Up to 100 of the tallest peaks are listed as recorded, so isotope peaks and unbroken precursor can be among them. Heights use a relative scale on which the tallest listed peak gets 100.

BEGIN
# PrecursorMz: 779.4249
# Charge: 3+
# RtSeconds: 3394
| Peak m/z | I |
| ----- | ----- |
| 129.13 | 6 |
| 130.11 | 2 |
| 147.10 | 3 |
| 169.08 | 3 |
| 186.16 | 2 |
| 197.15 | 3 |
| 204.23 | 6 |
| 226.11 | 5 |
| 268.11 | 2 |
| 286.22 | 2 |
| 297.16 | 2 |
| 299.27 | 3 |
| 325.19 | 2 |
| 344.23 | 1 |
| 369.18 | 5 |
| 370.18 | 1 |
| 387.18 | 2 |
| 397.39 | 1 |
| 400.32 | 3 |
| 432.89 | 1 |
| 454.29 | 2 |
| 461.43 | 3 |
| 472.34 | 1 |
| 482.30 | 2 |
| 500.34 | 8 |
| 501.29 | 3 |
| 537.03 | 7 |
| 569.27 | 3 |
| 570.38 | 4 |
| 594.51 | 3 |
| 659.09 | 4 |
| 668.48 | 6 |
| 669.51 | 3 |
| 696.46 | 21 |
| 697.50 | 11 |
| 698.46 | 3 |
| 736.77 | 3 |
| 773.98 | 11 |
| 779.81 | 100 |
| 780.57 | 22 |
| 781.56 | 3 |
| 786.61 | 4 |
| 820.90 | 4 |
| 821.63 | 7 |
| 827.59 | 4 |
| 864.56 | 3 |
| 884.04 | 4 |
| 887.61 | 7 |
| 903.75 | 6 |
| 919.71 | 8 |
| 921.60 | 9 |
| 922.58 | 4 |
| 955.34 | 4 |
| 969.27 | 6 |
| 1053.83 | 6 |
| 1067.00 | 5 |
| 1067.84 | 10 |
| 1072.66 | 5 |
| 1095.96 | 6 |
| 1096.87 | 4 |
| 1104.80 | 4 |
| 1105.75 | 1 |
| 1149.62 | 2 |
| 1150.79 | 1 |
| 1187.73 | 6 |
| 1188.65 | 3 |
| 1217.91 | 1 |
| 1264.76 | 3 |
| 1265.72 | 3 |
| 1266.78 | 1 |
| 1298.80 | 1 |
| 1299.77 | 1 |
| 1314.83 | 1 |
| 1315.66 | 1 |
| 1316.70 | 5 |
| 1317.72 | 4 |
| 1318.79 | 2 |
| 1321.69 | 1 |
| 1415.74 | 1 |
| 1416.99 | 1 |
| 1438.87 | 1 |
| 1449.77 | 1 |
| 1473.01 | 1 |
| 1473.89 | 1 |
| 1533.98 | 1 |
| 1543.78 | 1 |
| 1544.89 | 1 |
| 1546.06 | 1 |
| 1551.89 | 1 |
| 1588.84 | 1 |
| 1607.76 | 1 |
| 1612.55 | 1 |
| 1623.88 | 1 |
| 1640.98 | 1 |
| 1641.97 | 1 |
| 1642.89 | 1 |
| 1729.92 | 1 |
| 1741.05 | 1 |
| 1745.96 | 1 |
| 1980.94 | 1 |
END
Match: RVMIPVPAGVEDGQTVRMPVGK
Confidence: confident, 99%
Modifications: none; Formula: C101H174N30O29S2; Calculated monoisotopic mass: 2335.2504 Da; Precursor error: +1.0 ppm; Share of listed intensity explained: 46%; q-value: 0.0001; Protein match: DnaJ homolog subfamily A member 3, mitochondrial (DNAJA3, Q96EY1); Protein's organism: Homo sapiens
Interpreted peaks: 147.10 [y1+], 204.23 [y2+], 400.32 [y4+], 344.23 [y6++], 786.61 [y7+], 887.61 [y8+], 1072.66 [y10+], 537.03 [y10++], 1187.73 [y11+], 594.51 [y11++], 1316.70 [y12+], 659.09 [y12++], 1415.74 [y13+], 1473.01 [y14+], 736.77 [y14++], 1543.78 [y15+], 1640.98 [y16+], 820.90 [y16++], 387.18 [b3+], 500.34 [b4+], 299.27 [b5++], 696.46 [b6+], 397.39 [b7++], 864.56 [b8+], 432.89 [b8++], 921.60 [b9+], 461.43 [b9++], 1149.62 [b11+], 1264.76 [b12+], 1321.69 [b13+], 1449.77 [b14+], 903.75 [b17++], 969.27 [b18++], 1067.00 [b20++], 1095.96 [b21++], 186.16 [y2-H2O+], 286.22 [y3-NH3+], 1298.80 [y12-H2O+], 1299.77 [y12-NH3+], 369.18 [b3-H2O+], 482.30 [b4-H2O+], 472.34 [a4+], 668.48 [a6+], 370.18 [b3-H2O+ 13C], 501.29 [b4+ 13C], 697.50 [b6+ 13C], 922.58 [b9+ 13C], 1150.79 [b11+ 13C], 1188.65 [y11+ 13C], 1265.72 [b12+ 13C], 1317.72 [y12+ 13C], 1473.89 [y14+ 13C], 1544.89 [y15+ 13C], 1641.97 [y16+ 13C]

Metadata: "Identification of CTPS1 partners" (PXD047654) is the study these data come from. Sample source (organism): Homo sapiens. Recorded for this sample: strain: HEK293T; material: cells; extract: GFP-Trap immunoprecipitate, on-bead tryptic digest. The enzyme used for digestion was trypsin. Peptides were fragmented with HCD and the spectra were recorded on Orbitrap Fusion. Fragment m/z values are accurate only to about 0.5.